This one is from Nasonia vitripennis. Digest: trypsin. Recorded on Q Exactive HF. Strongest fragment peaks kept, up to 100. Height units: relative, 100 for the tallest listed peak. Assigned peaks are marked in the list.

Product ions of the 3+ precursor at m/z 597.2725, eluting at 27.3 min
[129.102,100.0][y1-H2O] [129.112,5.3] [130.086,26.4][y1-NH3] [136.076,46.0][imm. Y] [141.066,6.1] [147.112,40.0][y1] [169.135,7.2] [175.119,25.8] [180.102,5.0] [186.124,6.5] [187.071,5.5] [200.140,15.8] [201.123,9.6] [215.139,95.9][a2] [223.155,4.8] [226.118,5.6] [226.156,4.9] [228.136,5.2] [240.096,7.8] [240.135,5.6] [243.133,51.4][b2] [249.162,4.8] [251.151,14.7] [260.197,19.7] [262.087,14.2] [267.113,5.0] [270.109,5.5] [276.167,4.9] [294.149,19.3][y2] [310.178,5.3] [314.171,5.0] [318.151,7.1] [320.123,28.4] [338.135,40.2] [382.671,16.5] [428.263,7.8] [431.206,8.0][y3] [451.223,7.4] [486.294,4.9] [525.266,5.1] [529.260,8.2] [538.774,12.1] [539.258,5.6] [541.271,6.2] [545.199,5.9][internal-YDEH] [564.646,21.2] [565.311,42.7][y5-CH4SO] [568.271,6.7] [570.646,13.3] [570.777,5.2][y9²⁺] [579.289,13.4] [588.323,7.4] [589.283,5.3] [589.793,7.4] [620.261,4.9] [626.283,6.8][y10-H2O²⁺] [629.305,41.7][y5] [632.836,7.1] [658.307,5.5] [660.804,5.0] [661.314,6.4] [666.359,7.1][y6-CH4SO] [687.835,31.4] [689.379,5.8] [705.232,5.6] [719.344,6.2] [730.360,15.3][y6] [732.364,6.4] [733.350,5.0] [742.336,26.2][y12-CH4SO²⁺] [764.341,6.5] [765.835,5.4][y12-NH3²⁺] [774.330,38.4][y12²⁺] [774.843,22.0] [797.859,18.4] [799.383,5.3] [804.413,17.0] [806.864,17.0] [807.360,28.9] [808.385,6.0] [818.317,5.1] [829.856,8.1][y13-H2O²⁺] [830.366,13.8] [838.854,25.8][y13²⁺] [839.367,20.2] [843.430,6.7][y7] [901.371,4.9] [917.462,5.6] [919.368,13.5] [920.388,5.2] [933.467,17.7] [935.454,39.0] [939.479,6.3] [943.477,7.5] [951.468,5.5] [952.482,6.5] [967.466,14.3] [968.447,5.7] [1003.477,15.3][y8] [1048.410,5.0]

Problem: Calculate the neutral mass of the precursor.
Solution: Take the m/z, subtract 1.00728, multiply what remains by 3, and you get 1788.796 Da.

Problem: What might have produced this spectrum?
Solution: {"IEYDEHC(+57.02)LTPTHM(+15.99)K": "90%"}

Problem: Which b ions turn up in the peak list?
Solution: b2.